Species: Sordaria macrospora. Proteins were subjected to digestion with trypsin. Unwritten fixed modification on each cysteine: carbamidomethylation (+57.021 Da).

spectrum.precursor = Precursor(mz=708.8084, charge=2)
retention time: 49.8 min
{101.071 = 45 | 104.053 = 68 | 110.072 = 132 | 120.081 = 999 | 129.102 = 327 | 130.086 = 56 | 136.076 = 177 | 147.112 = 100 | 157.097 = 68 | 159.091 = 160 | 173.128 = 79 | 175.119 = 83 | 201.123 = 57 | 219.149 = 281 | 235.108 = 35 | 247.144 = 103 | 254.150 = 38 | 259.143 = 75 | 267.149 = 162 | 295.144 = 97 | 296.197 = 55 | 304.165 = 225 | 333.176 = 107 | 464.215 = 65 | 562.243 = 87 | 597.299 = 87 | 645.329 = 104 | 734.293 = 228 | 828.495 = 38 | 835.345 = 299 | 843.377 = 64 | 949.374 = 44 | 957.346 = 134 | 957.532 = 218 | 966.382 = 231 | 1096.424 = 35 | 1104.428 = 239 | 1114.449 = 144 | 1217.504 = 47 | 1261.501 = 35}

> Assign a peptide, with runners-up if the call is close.
  GVFFMTGDNDGEK, 99%

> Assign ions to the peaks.
104.05 [immonium M]; 120.08 [immonium F]; 129.10 [a2]; 130.09 [y1-NH3]; 147.11 [y1]; 157.10 [b2]; 219.15 [internal VF-CO]; 247.14 [internal VF]; 267.15 [internal FF-CO]; 295.14 [internal FF]; 304.17 [b3]; 333.18 [y3]; 562.24 [y5]; 734.29 [y7]; 835.35 [y8]; 966.38 [y9]; 1096.42 [y10-NH3]